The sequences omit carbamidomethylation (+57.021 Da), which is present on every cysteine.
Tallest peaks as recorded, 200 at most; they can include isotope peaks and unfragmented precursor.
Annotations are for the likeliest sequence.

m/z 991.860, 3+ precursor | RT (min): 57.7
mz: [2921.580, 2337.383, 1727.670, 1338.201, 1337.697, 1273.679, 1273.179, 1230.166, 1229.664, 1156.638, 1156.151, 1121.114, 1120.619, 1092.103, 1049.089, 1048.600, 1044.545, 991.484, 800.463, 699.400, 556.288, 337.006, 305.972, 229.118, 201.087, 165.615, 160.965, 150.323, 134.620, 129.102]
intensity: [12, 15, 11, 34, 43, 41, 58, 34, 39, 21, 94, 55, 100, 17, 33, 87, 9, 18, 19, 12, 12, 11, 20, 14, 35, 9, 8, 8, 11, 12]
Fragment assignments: 201.087: b2 | 229.118: internal VE | 699.400: y6 | 800.463: y7 | 1048.600: y19^2 | 1092.103: y20^2 | 1120.619: y21^2 | 1121.114: y21^2 iso1 | 1156.151: y22^2 | 1229.664: y23^2 | 1230.166: y23^2 iso1 | 1273.179: y24^2 | 1273.679: y24^2 iso1 | 1337.697: y25^2 | 1338.201: y25^2 iso1
Plausible peptides:
  EAVESFAGSPLSYRPVAIALDTKGPEIR [90%]
Molecular formula: C133H213N35O42; Monoisotopic mass: 2972.5607 Da; Share of listed intensity explained: 77%; Backbone bonds with an ion: 10 of 27; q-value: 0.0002; Protein match: Pyruvate kinase PKLR (PKLR, P30613); Taxon: Homo sapiens; Observed mass: 2972.558 Da; Residues the ladder does not order: E1-A2, P10-D21, K23-R28

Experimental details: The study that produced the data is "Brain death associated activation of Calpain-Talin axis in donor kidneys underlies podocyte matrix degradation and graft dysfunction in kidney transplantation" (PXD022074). Biological source: Homo sapiens. Sample details: run type: fraction series; material: kidney cortex biopsy, pooled; fraction: gel slice 12. Cleaved with trypsin. Recorded on Q Exactive HF.